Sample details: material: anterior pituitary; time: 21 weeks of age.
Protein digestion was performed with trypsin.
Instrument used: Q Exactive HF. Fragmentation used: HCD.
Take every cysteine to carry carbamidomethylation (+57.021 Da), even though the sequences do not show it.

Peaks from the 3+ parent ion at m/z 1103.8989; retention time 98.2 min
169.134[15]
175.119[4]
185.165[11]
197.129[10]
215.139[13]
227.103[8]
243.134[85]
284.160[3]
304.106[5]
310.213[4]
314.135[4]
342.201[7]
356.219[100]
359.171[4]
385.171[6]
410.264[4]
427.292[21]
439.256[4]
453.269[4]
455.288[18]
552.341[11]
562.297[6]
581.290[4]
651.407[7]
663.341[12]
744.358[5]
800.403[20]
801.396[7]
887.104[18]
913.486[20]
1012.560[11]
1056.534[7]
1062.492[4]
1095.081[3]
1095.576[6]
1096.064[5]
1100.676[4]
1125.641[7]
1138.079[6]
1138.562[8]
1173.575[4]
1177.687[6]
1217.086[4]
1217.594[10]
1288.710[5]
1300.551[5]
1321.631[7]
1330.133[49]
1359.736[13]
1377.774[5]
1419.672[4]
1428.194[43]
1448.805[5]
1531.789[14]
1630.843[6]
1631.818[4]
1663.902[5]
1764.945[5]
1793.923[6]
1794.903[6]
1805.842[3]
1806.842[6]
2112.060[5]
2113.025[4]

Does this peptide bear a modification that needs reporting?
No reportable modification.

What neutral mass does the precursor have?
Evaluating 3 × (m/z − 1.00728) gives 3308.675 Da.

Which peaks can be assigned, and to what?
175.119 = y1 +R | 562.297 = y5 | 663.341 = y6 +T | 800.403 = y7 +H | 913.486 = y8 +L | 1012.560 = y9 +V | 1125.641 = y10 +L | 1288.710 = y11 +Y | 1359.736 = y12 +A | 1531.789 = y14 +GD | 1630.843 = y15 +V | 1793.923 = y16 +Y | 2112.060 = y19 +GNF | 1056.534 = y19²⁺ | 1138.079 = y20²⁺ +Y | 1173.575 = y21²⁺ +A | 1217.086 = y22²⁺ +S | 1330.133 = y24²⁺ +PE | 1428.194 = y26²⁺ +PV | 243.134 = b2 +LE | 356.219 = b3 +L | 455.288 = b4 +V | 552.341 = b5 +P | 651.407 = b6 +V | 1321.631 = y24-NH3²⁺ | 1419.672 = y26-NH3²⁺ | 215.139 = a2 | 427.292 = a4 | 169.134 = internal-VP-CO | 197.129 = internal-VP | 227.103 = internal-PE | 310.213 = internal-LVP | 314.135 = internal-PES | 342.201 = internal-ELV | 385.171 = internal-PESA | 439.256 = internal-ELVP | 581.290 = internal-PVPESA | 1217.594 = y22²⁺ isotope

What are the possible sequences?
LELVPVPESAYGNFYVGDAYLVLHTTQASR (firm, 99%)

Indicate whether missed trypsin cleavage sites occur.
Missed cleavages: none.